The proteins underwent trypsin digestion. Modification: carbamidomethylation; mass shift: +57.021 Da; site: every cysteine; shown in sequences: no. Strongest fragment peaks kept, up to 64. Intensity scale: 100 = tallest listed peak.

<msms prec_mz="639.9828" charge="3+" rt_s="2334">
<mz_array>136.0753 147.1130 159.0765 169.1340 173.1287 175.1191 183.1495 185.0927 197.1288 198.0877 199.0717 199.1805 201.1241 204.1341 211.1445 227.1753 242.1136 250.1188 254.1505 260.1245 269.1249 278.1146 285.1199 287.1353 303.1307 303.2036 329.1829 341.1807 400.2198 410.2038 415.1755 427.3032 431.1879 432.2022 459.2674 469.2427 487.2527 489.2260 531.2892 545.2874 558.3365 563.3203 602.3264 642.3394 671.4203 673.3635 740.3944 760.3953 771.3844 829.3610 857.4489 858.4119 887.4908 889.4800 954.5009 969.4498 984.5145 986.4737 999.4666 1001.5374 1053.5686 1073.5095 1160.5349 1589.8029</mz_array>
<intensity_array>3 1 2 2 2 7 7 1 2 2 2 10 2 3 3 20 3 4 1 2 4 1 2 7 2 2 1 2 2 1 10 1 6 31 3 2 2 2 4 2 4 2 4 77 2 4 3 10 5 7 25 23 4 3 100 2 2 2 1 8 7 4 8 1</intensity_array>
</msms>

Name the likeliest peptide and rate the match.
ASQISATVSSQSEPIPCR
ID confidence: secure

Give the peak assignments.
| m/z | ion |
|---|---|
| 175.1191 | y(1) +R |
| 432.2022 | y(3) +PC |
| 545.2874 | y(4) +I |
| 642.3394 | y(5) +P |
| 771.3844 | y(6) +E |
| 858.4119 | y(7) +S |
| 986.4737 | y(8) +Q |
| 1073.5095 | y(9) +S |
| 1160.5349 | y(10) +S |
| 159.0765 | b(2) +AS |
| 287.1353 | b(3) +Q |
| 400.2198 | b(4) +I |
| 487.2527 | b(5) +S |
| 415.1755 | y(3)-NH3 |
| 969.4498 | y(8)-NH3 |
| 269.1249 | b(3)-H2O |
| 469.2427 | b(5)-H2O |
| 740.3944 | b(8)-H2O |
| 173.1287 | internal IS-CO |
| 183.1495 | internal PI-CO |
| 201.1241 | internal IS |
| 211.1445 | internal PI |
| 242.1136 | internal SAT-H2O |
| 260.1245 | internal SAT |
| 285.1199 | internal SSQ-H2O |
| 303.1307 | internal SSQ |
| 329.1829 | internal SQI |
Further peaks fit a co-eluting peptide: ILVPPSAASAPTR (2+, m/z 640.37): b(2) 227.1753, y(5) 531.2892, y(6) 602.3264, y(7) 673.3635, y(8) 760.3953, y(9) 857.4489, y(10) 954.5009, y(11) 1053.5686